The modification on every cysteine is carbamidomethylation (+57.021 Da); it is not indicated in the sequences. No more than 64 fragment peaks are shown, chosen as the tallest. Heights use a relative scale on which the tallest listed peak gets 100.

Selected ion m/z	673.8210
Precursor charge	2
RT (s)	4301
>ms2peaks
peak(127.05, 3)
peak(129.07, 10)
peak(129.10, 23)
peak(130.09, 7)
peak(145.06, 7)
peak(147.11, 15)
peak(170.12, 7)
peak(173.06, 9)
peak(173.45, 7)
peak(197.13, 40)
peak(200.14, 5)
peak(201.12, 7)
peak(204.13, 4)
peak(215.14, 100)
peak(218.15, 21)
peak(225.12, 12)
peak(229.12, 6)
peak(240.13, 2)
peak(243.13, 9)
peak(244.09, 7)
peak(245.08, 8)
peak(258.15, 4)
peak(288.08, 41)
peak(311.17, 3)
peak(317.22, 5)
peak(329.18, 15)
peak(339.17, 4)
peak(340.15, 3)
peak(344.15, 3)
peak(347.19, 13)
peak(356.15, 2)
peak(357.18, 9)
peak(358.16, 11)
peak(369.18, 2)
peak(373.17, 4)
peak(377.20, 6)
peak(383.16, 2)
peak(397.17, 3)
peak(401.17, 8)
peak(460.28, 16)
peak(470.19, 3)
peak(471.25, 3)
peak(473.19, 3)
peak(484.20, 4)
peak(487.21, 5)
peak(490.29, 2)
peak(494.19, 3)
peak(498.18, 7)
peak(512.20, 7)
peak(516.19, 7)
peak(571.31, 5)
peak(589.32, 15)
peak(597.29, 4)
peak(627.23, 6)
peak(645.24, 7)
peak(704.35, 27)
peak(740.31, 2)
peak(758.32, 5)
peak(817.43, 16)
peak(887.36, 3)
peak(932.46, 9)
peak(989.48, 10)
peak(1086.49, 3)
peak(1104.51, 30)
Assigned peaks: y1 147.11; y2 218.15; y3 347.19; y4 460.28; y5 589.32; y6 704.35; y7 817.43; y8 932.46; y9 989.48; y10 1104.51; b2 243.13; b3 358.16; b7 758.32; b8 887.36; y1-18 129.10; y1-17 130.09; y2-18 200.14; y2-17 201.12; y3-18 329.18; y5-18 571.31; y10-18 1086.49; b2-18 225.12; b3-18 340.15; b4-18 397.17; b5-18 512.20; b7-18 740.31; a2 215.14; internal N(deam)G-28 145.06; internal N(deam)G 173.06; internal IN(deam) 229.12; internal DE 245.08; internal N(deam)GD 288.08; internal DLD 344.15; internal IN(deam)GD 401.17; internal LDEL 471.25; internal DLDE 473.19; internal DELE 487.21
Proposed sequence: EIN(deam)GDLDELEAK
Assignment confidence: 99%
Precursor mass error: +1.9 ppm
Bond coverage: 10 of 11
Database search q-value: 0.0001
Source protein: Glucokinase (HMPREF0397_1096, D5RD11)
Protein positions: 210-221

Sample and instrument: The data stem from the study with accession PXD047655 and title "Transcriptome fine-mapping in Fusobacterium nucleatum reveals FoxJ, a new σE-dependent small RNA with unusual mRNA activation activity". The origin of the sample is Fusobacterium nucleatum subsp. nucleatum ATCC 23726. The sample: strain: ATCC 23726; material: cells; genome: NZ_CP028109.1. Proteins were proteolysed with trypsin. Fragmentation: HCD; instrument: Orbitrap Fusion.